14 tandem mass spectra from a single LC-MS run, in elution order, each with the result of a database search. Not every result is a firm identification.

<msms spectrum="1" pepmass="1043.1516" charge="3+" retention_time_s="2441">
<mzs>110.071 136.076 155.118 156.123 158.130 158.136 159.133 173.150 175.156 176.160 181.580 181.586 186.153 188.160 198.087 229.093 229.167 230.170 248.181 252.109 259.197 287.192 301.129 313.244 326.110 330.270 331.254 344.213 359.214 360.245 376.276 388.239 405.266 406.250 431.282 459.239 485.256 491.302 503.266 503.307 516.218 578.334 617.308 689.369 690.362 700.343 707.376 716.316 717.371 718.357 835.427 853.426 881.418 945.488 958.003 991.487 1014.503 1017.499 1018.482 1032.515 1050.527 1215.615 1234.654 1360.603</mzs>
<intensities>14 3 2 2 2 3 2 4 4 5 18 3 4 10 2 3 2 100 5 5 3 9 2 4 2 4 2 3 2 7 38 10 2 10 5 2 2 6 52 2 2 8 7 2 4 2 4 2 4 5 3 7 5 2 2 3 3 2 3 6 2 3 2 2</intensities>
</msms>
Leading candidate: (tmt)-GTN(deam)NTY(ph)HNNNS(ph)IK(tmt)SQQESDK(tmt)
Posterior probability: 90%
PTMs: a TMT 6/10/11-plex tag on the N-terminus, deamidation on N3, phosphorylation on Y6, phosphorylation on S11, a TMT 6/10/11-plex tag on K13 and a TMT 6/10/11-plex tag on K20
Mass error: +2.1 ppm
Cleavages seen: 11 of 19
From protein: Bromodomain protein 2, putative (PF3D7_1212900, Q8I5S4)
Protein positions: 376-395
Stretches of unproven order: Y6-K13, S14-Q15
Explained peaks:
376.276 → y1+
491.302 → y2+
578.334 → y3+
707.376 → y4+
835.427 → y5+
1050.527 → y7+
287.192 → b1+
388.239 → b2+
503.266 → b3+
617.308 → b4+
718.357 → b5+
689.369 → y4-H2O+
945.488 → y6-H2O+
1032.515 → y7-H2O+
485.256 → b3-H2O+
700.343 → b5-H2O+
259.197 → a1+
360.245 → a2+
690.362 → a5+
229.093 → int(NN)
252.109 → int(HN)
110.071 → immonium H
136.076 → immonium Y
230.170 → whole tag

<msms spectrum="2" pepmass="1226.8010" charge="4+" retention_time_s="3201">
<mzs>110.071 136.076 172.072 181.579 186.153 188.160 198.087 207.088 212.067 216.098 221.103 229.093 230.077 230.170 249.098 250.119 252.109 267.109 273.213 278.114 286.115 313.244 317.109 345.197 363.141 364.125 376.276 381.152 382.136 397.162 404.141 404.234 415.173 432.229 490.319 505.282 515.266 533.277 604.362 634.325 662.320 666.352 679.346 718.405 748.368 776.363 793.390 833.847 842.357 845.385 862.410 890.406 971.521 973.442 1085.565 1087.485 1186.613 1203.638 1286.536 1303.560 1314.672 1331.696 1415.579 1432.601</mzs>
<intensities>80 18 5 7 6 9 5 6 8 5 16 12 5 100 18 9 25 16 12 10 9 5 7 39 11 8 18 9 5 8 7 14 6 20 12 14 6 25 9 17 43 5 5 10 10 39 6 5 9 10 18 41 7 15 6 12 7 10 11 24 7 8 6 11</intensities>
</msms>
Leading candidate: (tmt)-DSTENNM(ox)NTDEHNYYNNGNISSNDLENNIQTNNRNNNK(tmt) as its M+1 isotope
Posterior probability: 45%
Could also be: (tmt)-DSTENNM(ox)NTDEHNYYNN(deam)GNISSNDLENNIQTNNRNNNK(tmt), 20%; something else, 35%
A deamidated peptide is hard to tell from a heavier isotope of the unmodified one.
Explained peaks (best match):
376.276 → y1+
490.319 → y2+
604.362 → y3+
718.405 → y4+
1203.638 → y8+
1331.696 → y9+
666.352 → y9++
345.197 → b1+
432.229 → b2+
533.277 → b3+
662.320 → b4+
776.363 → b5+
890.406 → b6+
971.521 → y6-NH3+
1085.565 → y7-NH3+
1186.613 → y8-NH3+
1314.672 → y9-NH3+
515.266 → b3-H2O+
973.442 → b7-CH4SO+
1087.485 → b8-CH4SO+
1303.560 → b10-CH4SO+
1432.601 → b11-CH4SO+
404.234 → a2+
505.282 → a3+
634.325 → a4+
748.368 → a5+
862.410 → a6+
172.072 → int(NG)
198.087 → int(NT-H2O)
216.098 → int(NT)
229.093 → int(NN)
230.077 → int(ND)
249.098 → int(EH-H2O)
250.119 → int(NY-CO)
252.109 → int(HN)
267.109 → int(EH)
278.114 → int(NY)
286.115 → int(NNG)
317.109 → int(SND)
363.141 → int(EHN-H2O)
364.125 → int(DEH-H2O)
381.152 → int(EHN)
382.136 → int(DEH)
404.141 → int(SSND)
415.173 → int(HNY)
110.071 → immonium H
136.076 → immonium Y
230.170 → whole tag

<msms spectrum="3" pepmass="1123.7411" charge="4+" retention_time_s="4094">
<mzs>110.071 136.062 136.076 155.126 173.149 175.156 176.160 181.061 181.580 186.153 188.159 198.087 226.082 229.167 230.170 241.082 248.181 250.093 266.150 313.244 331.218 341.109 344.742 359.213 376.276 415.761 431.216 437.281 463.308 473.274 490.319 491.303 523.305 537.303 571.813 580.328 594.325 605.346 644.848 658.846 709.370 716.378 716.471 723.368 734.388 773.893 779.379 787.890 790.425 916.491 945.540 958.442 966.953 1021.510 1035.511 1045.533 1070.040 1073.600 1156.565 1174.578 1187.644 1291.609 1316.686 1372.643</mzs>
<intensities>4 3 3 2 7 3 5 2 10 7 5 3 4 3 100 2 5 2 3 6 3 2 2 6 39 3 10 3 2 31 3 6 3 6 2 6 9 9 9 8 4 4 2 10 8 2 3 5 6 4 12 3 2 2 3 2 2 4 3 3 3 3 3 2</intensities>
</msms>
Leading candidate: (tmt)-EK(tmt)NDQNEEEQNDEPT(ph)NK(tmt)NS(ph)EEES(ph)IENDK(tmt)
Posterior probability: 80%
Could also be: something else, 20%
Explained peaks:
376.276 → y1+
491.303 → y2+
605.346 → y3+
734.388 → y4+
359.213 → b1+
716.471 → b2+
415.761 → b3++
945.540 → b4+
473.274 → b4++
1073.600 → b5+
537.303 → b5++
1187.644 → b6+
594.325 → b6++
1316.686 → b7+
658.846 → b7++
723.368 → b8++
787.890 → b9++
716.378 → y4-H2O+
916.491 → y6-H3PO4+
1045.533 → y7-H3PO4+
1174.578 → y8-H3PO4+
779.379 → b9-NH3++
331.218 → a1+
230.170 → whole tag

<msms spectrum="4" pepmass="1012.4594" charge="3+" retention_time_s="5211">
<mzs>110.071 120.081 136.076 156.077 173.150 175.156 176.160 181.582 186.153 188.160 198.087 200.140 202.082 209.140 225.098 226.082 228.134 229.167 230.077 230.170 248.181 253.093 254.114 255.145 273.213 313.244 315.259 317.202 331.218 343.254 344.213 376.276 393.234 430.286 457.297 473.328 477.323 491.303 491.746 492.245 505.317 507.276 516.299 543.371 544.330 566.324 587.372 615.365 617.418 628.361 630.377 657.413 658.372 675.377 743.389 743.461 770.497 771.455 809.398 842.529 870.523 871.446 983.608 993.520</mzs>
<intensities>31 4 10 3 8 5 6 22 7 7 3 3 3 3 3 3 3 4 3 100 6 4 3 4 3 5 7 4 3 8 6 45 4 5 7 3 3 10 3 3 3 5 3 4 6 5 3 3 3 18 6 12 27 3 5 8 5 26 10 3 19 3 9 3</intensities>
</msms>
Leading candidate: (tmt)-INSNIVIC(cam)NS(ph)N(deam)T(ph)SEVQQDHDK(tmt) as its M+1 isotope
Posterior probability: 35%
Could also be: (tmt)-INSNIVIC(cam)N(deam)S(ph)NT(ph)SEVQQDHDK(tmt) as its M+1 isotope, 35%; (tmt)-INSNIVIC(cam)NS(ph)NT(ph)SEVQ(deam)QDHDK(tmt) as its M+1 isotope, 10%; something else, 20%
Explained peaks (best match):
376.276 → y1+
491.303 → y2+
628.361 → y3+
743.389 → y4+
871.446 → y5+
343.254 → b1+
457.297 → b2+
544.330 → b3+
658.372 → b4+
771.455 → b5+
870.523 → b6+
983.608 → b7+
491.746 → y6-NH3++
315.259 → a1+
630.377 → a4+
743.461 → a5+
842.529 → a6+
200.140 → int(NI-CO)
202.082 → int(NS)
225.098 → int(DH-CO)
228.134 → int(NI)
253.093 → int(DH)
110.071 → immonium H
230.170 → whole tag
492.245 → y6-NH3++ M+1

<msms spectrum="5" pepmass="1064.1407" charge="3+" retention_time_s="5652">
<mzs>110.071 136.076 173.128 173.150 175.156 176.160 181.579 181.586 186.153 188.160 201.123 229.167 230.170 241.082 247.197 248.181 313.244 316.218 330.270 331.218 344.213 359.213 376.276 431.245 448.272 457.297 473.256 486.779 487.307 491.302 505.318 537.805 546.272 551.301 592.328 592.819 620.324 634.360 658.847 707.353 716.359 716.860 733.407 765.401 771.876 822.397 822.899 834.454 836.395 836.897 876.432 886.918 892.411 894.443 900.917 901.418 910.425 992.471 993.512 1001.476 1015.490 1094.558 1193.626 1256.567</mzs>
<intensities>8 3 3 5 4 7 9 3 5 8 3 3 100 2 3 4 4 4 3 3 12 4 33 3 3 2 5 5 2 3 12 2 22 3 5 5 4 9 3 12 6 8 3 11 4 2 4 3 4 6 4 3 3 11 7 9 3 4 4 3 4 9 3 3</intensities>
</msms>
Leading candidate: (tmt)-NSDK(tmt)S(ph)ET(ph)NDEEEVTVEMEEK(tmt) as its M+1 isotope
Posterior probability: 70%
Could also be: (tmt)-NSDK(tmt)S(ph)ETNDEEEVT(ph)VEMEEK(tmt) as its M+1 isotope, 25%
The site of the modification is ambiguous.
From protein: Uncharacterized protein (PF3D7_0822900, Q8IB63)
Protein positions: 217-236
Explained peaks (best match):
376.276 → y1+
505.318 → y2+
634.360 → y3+
765.401 → y4+
894.443 → y5+
993.512 → y6+
1094.558 → y7+
1193.626 → y8+
344.213 → b1+
431.245 → b2+
546.272 → b3+
487.307 → y2-H2O+
876.432 → y5-H2O+
486.779 → b5-H3PO4++
551.301 → b6-H3PO4++
316.218 → a1+
230.170 → whole tag

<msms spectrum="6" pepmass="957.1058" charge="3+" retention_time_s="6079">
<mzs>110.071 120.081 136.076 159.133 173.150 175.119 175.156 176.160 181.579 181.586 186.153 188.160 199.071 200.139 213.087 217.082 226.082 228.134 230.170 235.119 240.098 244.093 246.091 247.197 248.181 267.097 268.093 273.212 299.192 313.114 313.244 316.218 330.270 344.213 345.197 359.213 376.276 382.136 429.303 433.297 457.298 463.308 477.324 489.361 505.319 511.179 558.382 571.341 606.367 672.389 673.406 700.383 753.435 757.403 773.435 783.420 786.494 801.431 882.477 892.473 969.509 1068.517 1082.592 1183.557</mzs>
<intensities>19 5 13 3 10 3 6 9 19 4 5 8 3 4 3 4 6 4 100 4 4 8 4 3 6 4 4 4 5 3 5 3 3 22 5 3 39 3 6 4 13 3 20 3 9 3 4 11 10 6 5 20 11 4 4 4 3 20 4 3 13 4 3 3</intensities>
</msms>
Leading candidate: (tmt)-NINETSS(ph)ENENMNISEFETK(tmt) as its M+1 isotope
Posterior probability: 55%
Could also be: (tmt)-NINETS(ph)SENENMNISEFETK(tmt) as its M+1 isotope, 40%
The site of the modification is ambiguous.
From protein: Kelch domain-containing protein, putative (PF3D7_1125800, Q8IIA6)
Protein positions: 506-525
Explained peaks (best match):
376.276 → y1+
477.324 → y2+
606.367 → y3+
753.435 → y4+
882.477 → y5+
969.509 → y6+
1082.592 → y7+
344.213 → b1+
457.298 → b2+
571.341 → b3+
700.383 → b4+
801.431 → b5+
783.420 → b5-H2O+
316.218 → a1+
429.303 → a2+
672.389 → a4+
773.435 → a5+
120.081 → immonium F
230.170 → whole tag

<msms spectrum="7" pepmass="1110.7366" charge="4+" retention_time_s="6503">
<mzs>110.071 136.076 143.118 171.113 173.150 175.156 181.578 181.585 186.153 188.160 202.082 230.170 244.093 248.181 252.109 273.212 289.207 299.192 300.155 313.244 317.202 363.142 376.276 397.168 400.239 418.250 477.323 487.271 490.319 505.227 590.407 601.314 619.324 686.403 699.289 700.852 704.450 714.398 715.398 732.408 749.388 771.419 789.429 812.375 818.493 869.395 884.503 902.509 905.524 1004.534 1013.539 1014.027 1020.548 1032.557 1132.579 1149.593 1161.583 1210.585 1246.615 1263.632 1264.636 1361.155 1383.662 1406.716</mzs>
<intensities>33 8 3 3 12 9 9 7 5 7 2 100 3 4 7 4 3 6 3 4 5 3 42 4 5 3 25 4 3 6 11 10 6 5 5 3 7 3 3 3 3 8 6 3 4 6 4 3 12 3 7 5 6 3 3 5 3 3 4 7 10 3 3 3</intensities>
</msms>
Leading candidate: (tmt)-STS(ph)NIGIELYDNEK(tmt)NS(ph)DDS(ph)C(cam)VHNEDSNNLTK(tmt)
Posterior probability: 35%
Could also be: (tmt)-STS(ph)NIGIELY(ph)DNEK(tmt)NS(ph)DDSC(cam)VHNEDSNNLTK(tmt), 25%; (tmt)-STS(ph)NIGIELY(ph)DNEK(tmt)NSDDS(ph)C(cam)VHNEDSNNLTK(tmt), 25%; something else, 15%
The site of the modification is ambiguous.
From protein: Myosin E, putative (PF3D7_0613900, C6KSY1)
Protein positions: 1746-1776
Explained peaks (best match):
376.276 → y1+
477.323 → y2+
590.407 → y3+
704.450 → y4+
818.493 → y5+
905.524 → y6+
1020.548 → y7+
1149.593 → y8+
1263.632 → y9+
700.852 → y10++
317.202 → b1+
418.250 → b2+
699.289 → b4+
812.375 → b5+
869.395 → b6+
1246.615 → y9-NH3+
1383.662 → y10-NH3+
400.239 → b2-H2O+
487.271 → b3-H3PO4+
601.314 → b4-H3PO4+
714.398 → b5-H3PO4+
771.419 → b6-H3PO4+
884.503 → b7-H3PO4+
1013.539 → b8-H3PO4+
289.207 → a1+
143.118 → int(IG-CO)
171.113 → int(IG)
202.082 → int(SN)
244.093 → int(NE)
252.109 → int(HN)
300.155 → int(GIE)
715.398 → int(NEK(tmt)N)
110.071 → immonium H
136.076 → immonium Y
230.170 → whole tag
1264.636 → y9+ M+1

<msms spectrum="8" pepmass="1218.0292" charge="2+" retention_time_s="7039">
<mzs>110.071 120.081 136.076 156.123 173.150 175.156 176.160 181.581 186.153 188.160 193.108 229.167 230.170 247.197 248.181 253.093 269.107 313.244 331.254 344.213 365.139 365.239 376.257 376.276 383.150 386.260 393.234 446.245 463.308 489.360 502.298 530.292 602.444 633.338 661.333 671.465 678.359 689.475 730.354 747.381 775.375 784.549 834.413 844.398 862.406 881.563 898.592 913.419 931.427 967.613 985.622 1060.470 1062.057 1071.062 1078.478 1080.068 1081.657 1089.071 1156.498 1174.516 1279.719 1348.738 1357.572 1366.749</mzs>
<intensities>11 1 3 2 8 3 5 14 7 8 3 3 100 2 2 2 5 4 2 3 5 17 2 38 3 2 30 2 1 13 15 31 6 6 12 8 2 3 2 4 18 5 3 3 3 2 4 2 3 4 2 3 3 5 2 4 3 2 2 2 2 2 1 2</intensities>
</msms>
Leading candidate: (tmt)-YHMNSS(ph)ENS(ph)NLS(ph)LLK(tmt)
Posterior probability: 75%
Could also be: something else, 25%
Explained peaks:
376.276 → y1+
489.360 → y2+
602.444 → y3+
393.234 → b1+
530.292 → b2+
661.333 → b3+
775.375 → b4+
862.406 → b5+
671.465 → y4-H3PO4+
784.549 → y5-H3PO4+
898.592 → y6-H3PO4+
844.398 → b5-H2O+
931.427 → b6-H3PO4+
1060.470 → b7-H3PO4+
1174.516 → b8-H3PO4+
365.239 → a1+
502.298 → a2+
633.338 → a3+
747.381 → a4+
834.413 → a5+
269.107 → int(HM)
383.150 → int(HMN)
110.071 → immonium H
136.076 → immonium Y
230.170 → whole tag

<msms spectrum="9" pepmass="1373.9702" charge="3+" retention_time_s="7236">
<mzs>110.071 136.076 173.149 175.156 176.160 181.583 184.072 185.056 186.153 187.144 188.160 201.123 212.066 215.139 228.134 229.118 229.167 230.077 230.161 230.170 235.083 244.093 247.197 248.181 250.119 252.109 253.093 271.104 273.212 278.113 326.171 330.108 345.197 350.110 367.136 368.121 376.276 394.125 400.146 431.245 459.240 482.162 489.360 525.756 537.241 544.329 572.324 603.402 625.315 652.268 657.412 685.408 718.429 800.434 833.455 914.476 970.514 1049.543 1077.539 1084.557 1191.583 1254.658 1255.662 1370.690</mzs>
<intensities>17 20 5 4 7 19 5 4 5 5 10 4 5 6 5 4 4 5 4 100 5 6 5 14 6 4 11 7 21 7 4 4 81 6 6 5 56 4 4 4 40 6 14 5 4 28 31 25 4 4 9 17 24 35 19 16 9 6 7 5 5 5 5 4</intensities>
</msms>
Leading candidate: (tmt)-N(deam)NIIDNY(ph)NNYDDINSSNEITIDGLNHDDNIK(tmt) as its M+1 isotope
Posterior probability: 85%
Could also be: (tmt)-NN(deam)IIDNY(ph)NNYDDINSSNEITIDGLNHDDNIK(tmt) as its M+1 isotope, 5%
PTMs: a TMT 6/10/11-plex tag on the N-terminus, deamidation on N1, phosphorylation on Y7 and a TMT 6/10/11-plex tag on K31
Cleavages seen: 14 of 30
From protein: Dual 3',5'-cyclic-AMP and -GMP phosphodiesterase beta (PDEbeta, Q8I6Z7)
Protein positions: 261-291
Stretches of unproven order: Y7-D22, G23-L24
Explained peaks (best match):
376.276 → y1+
489.360 → y2+
603.402 → y3+
718.429 → y4+
833.455 → y5+
970.514 → y6+
1084.557 → y7+
1254.658 → y9+
345.197 → b1+
459.240 → b2+
572.324 → b3+
685.408 → b4+
800.434 → b5+
914.476 → b6+
431.245 → a2+
544.329 → a3+
657.412 → a4+
187.144 → int(IT-CO)
201.123 → int(ID-CO)
215.139 → int(IT)
228.134 → int(NI)
229.118 → int(ID)
230.077 → int(DN)
244.093 → int(NE)
250.119 → int(NY-CO)
252.109 → int(NH)
253.093 → int(HD)
278.113 → int(NY)
367.136 → int(NHD)
368.121 → int(HDD)
394.125 → int(YDD)
482.162 → int(NHDD)
110.071 → immonium H
136.076 → immonium Y
230.170 → whole tag
1255.662 → y9+ M+1

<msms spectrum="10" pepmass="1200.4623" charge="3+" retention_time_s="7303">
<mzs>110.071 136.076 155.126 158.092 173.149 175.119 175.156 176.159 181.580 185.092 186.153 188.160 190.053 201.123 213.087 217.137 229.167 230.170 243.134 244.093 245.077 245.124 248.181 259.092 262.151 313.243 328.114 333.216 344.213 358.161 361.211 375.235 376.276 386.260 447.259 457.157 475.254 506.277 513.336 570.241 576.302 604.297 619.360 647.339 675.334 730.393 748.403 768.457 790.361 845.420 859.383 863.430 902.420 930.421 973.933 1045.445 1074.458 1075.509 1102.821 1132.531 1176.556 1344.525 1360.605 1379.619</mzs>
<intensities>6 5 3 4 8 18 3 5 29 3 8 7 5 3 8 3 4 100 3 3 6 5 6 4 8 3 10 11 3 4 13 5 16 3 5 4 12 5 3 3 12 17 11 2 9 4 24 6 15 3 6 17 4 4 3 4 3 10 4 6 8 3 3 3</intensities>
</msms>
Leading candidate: (tmt)-MNEADS(ph)ADS(ph)DDEK(tmt)DS(ph)DTPDDELMISR
Posterior probability: 90%
Could also be: (tmt)-MNEADS(ph)ADS(ph)DDEK(tmt)DSDT(ph)PDDELMISR, 5%
The site of the modification is ambiguous.
PTMs: a TMT 6/10/11-plex tag on the N-terminus, phosphorylation on S6, phosphorylation on S9, a TMT 6/10/11-plex tag on K13 and phosphorylation on S15
Mass error: -1.3 ppm
Cleavages seen: 14 of 25
From protein: Cytoadherence-linked asexual protein 3.1 (CLAG3.1, O77310)
Protein positions: 1390-1415
Stretches of unproven order: S6-D16, P18-D19
Explained peaks (best match):
175.119 → y1+
262.151 → y2+
375.235 → y3+
506.277 → y4+
619.360 → y5+
748.403 → y6+
863.430 → y7+
1075.509 → y9+
1176.556 → y10+
361.211 → b1+
475.254 → b2+
604.297 → b3+
675.334 → b4+
790.361 → b5+
158.092 → y1-NH3+
245.124 → y2-NH3+
730.393 → y6-H2O+
845.420 → y7-H2O+
1360.605 → y12-H3PO4+
859.383 → b6-H3PO4+
930.421 → b7-H3PO4+
1045.445 → b8-H3PO4+
333.216 → a1+
447.259 → a2+
576.302 → a3+
647.339 → a4+
185.092 → int(PD-CO)
201.123 → int(IS)
213.087 → int(PD)
243.134 → int(EL)
244.093 → int(NE)
245.077 → int(DE)
328.114 → int(PDD)
358.161 → int(DEL)
457.157 → int(PDDE)
570.241 → int(PDDEL)
230.170 → whole tag

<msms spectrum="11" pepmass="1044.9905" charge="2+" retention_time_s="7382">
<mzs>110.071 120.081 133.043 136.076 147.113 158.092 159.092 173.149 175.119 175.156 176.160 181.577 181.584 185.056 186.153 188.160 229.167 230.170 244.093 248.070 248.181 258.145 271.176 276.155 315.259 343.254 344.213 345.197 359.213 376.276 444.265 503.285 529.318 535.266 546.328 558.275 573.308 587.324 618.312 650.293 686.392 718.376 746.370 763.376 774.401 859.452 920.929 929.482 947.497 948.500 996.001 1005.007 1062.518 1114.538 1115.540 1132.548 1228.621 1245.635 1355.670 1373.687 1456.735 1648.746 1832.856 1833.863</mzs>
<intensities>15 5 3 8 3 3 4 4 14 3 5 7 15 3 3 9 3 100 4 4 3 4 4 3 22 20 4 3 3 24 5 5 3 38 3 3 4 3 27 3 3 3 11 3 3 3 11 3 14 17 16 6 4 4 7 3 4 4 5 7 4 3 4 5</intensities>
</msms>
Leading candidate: (tmt)-IC(cam)DQIS(ph)DAILDSC(cam)LR as its M+1 isotope
Posterior probability: 99%
PTMs: a TMT 6/10/11-plex tag on the N-terminus, carbamidomethylation on C2, phosphorylation on S6 and carbamidomethylation on C13
Cleavages seen: 11 of 14
From protein: S-adenosylmethionine synthase (PF3D7_0922200, Q7K6A4)
Protein positions: 26-40
Stretches of unproven order: A8-I9, S12-L14
Explained peaks:
175.119 → y1+
535.266 → y4+
650.293 → y5+
763.376 → y6+
947.497 → y8+
1062.518 → y9+
343.254 → b1+
503.285 → b2+
618.312 → b3+
746.370 → b4+
859.452 → b5+
158.092 → y1-NH3+
271.176 → y2-NH3+
929.482 → y8-H2O+
1114.538 → b8-H3PO4+
315.259 → a1+
718.376 → a4+
133.043 → immonium C(cam)
230.170 → whole tag
948.500 → y8+ M+1
1115.540 → b8-H3PO4+ M+1

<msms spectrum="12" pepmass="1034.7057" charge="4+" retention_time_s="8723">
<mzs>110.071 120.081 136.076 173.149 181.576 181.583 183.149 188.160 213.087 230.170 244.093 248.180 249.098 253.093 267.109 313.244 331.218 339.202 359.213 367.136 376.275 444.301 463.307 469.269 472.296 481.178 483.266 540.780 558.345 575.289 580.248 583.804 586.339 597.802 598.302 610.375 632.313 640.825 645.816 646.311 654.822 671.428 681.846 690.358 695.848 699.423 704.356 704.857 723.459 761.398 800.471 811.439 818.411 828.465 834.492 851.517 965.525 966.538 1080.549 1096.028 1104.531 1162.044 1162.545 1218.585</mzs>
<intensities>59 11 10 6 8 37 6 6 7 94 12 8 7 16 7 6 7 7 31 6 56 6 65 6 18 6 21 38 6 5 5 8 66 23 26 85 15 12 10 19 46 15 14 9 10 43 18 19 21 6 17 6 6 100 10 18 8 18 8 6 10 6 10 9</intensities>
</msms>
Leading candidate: (tmt)-ELNLEHDNNVLDEYNS(ph)RNS(ph)S(ph)DEIDQIFSK(tmt)
Posterior probability: 45%
Could also be: (tmt)-ELNLEHDNNVLDEY(ph)NS(ph)RNSS(ph)DEIDQIFSK(tmt), 15%; (tmt)-ELNLEHDNNVLDEY(ph)NS(ph)RNS(ph)SDEIDQIFSK(tmt), 15%; (tmt)-ELNLEHDNNVLDEY(ph)NSRNS(ph)S(ph)DEIDQIFSK(tmt), 15%
The site of the modification is ambiguous.
From protein: Uncharacterized protein (PF3D7_1014900, Q8IJP6)
Protein positions: 409-437
Explained peaks (best match):
376.275 → y1+
463.307 → y2+
610.375 → y3+
723.459 → y4+
851.517 → y5+
966.538 → y6+
359.213 → b1+
472.296 → b2+
586.339 → b3+
699.423 → b4+
828.465 → b5+
965.525 → b6+
483.266 → b6++
1080.549 → b7+
540.780 → b7++
597.802 → b8++
654.822 → b9++
704.356 → b10++
818.411 → b12++
834.492 → y5-NH3+
811.439 → b5-NH3+
645.816 → b9-H2O++
646.311 → b9-NH3++
695.848 → b10-NH3++
331.218 → a1+
444.301 → a2+
558.345 → a3+
671.428 → a4+
800.471 → a5+
244.093 → int(DQ)
249.098 → int(EH-H2O)
253.093 → int(HD)
267.109 → int(EH)
367.136 → int(HDN)
481.178 → int(HDNN)
110.071 → immonium H
120.081 → immonium F
136.076 → immonium Y
230.170 → whole tag
598.302 → b8++ M+1
704.857 → b10++ M+1

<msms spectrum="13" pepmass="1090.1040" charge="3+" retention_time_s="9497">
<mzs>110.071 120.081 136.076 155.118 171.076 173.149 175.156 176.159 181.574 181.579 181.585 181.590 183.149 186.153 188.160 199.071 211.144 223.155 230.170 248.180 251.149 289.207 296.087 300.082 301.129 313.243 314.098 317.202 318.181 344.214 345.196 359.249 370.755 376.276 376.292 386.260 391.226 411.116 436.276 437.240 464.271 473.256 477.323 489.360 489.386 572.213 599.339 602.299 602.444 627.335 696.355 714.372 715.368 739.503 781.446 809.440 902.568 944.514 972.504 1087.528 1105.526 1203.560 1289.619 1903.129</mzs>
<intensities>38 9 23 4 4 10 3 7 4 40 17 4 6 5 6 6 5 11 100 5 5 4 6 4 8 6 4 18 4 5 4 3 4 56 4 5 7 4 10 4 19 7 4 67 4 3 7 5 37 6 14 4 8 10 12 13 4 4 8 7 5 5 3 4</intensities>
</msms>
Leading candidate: (tmt)-SFYS(ph)IYDDT(ph)DEDEDS(ph)DYHILK(tmt)
Posterior probability: 85%
Could also be: (tmt)-SFYS(ph)IYDDTDEDEDS(ph)DY(ph)HILK(tmt), 5%
The site of the modification is ambiguous.
PTMs: a TMT 6/10/11-plex tag on the N-terminus, phosphorylation on S4, phosphorylation on T9, phosphorylation on S15 and a TMT 6/10/11-plex tag on K21
Mass error: -0.1 ppm
Cleavages seen: 8 of 20
From protein: Basal complex protein BCP1 (PF3D7_1436200, Q8ILA2)
Protein positions: 99-119
Stretches of unproven order: S4-D16
Explained peaks (best match):
376.276 → y1+
489.360 → y2+
602.444 → y3+
739.503 → y4+
902.568 → y5+
317.202 → b1+
464.271 → b2+
627.335 → b3+
359.249 → y1-NH3+
696.355 → b4-H3PO4+
809.440 → b5-H3PO4+
972.504 → b6-H3PO4+
1087.528 → b7-H3PO4+
289.207 → a1+
436.276 → a2+
599.339 → a3+
223.155 → int(HI-CO)
251.149 → int(HI)
301.129 → int(YH)
110.071 → immonium H
120.081 → immonium F
136.076 → immonium Y
230.170 → whole tag

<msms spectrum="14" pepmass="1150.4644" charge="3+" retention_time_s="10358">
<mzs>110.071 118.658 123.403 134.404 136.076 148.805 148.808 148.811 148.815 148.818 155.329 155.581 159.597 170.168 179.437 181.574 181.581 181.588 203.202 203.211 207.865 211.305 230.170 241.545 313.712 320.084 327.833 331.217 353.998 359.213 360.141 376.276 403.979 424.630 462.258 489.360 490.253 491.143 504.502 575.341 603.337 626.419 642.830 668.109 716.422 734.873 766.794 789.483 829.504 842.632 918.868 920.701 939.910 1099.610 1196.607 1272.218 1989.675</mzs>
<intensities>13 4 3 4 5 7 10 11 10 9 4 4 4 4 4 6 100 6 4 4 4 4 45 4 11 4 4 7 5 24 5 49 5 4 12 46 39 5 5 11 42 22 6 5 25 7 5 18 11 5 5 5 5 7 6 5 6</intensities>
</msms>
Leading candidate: (tmt)-EMLLLS(ph)DS(ph)NS(ph)S(ph)STC(cam)DDENIYHLK(tmt)
Posterior probability: 10%
Could also be: (tmt)-EMLLLS(ph)DS(ph)NS(ph)SS(ph)TC(cam)DDENIYHLK(tmt), 10%; (tmt)-EMLLLS(ph)DS(ph)NSS(ph)S(ph)TC(cam)DDENIYHLK(tmt), 10%; (tmt)-EMLLLS(ph)DSNS(ph)S(ph)S(ph)TC(cam)DDENIYHLK(tmt), 10%; something else, 60%
The site of the modification is ambiguous.
Explained peaks (best match):
376.276 → y1+
489.360 → y2+
626.419 → y3+
313.712 → y3++
789.483 → y4+
359.213 → b1+
490.253 → b2+
603.337 → b3+
716.422 → b4+
829.504 → b5+
331.217 → a1+
462.258 → a2+
575.341 → a3+
110.071 → immonium H
136.076 → immonium Y
230.170 → whole tag

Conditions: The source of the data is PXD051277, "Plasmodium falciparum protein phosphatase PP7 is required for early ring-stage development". Organism of origin: Plasmodium falciparum 3D7. Recorded for this sample: strain: 3D7 DiCre PP7-HA:loxP; material: schizonts (saponin-lysed parasite pellet); medium: RPMI 1640 with Albumax II in human erythrocytes; extract: SMOAC phosphopeptide enrichment, basic reversed-phase fractionation; tmt channels: vehicle (DMSO) vs rapamycin-induced PP7 disruption, 5 each; fraction: fraction 4. Proteolytic enzyme: trypsin. Fragmentation was carried out by HCD, with Orbitrap Eclipse as the instrument.